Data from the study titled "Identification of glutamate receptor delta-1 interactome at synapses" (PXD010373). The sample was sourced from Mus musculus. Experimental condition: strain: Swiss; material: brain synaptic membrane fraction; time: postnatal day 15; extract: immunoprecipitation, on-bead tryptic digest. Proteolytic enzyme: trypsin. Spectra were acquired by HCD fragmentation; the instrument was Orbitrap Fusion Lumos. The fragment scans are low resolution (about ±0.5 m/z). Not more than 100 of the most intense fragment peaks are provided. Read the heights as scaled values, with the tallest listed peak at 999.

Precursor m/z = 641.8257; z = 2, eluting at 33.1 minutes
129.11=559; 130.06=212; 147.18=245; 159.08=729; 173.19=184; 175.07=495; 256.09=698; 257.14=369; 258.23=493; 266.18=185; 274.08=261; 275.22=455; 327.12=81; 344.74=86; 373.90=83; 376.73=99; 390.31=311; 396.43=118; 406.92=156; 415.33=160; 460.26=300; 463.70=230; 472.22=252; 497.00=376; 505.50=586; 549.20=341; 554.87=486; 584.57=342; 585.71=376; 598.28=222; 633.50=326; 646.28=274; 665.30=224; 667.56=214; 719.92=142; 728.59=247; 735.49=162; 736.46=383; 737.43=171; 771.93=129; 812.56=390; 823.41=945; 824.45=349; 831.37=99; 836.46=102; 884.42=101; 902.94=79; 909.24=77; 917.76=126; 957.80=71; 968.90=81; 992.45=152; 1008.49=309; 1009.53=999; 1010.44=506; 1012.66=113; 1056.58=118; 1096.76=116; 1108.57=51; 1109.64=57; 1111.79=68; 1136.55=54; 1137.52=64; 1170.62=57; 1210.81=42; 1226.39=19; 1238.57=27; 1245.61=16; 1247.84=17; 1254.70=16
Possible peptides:
1) SSVWSAFKDQK: secure, 99%
PTMs: none
Molecular formula: C58H87N15O18
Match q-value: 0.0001
Taxon: Mus musculus
Observed mass: 1281.637 Da
Residues whose order the peaks leave open: F7-K8
Fragment matches:
129.11 y1-H2O
147.18 y1
159.08 immonium W
175.07 b2
256.09 b3-H2O
274.08 b3
275.22 y2
390.31 y3
460.26 b4
505.50 y8++
554.87 y9++
598.28 y10++
665.30 y5
736.46 y6
737.43 y6 M+1
823.41 y7
824.45 y7 M+1
992.45 y8-NH3
1008.49 b9
1009.53 y8
1010.44 y8 M+1
1136.55 b10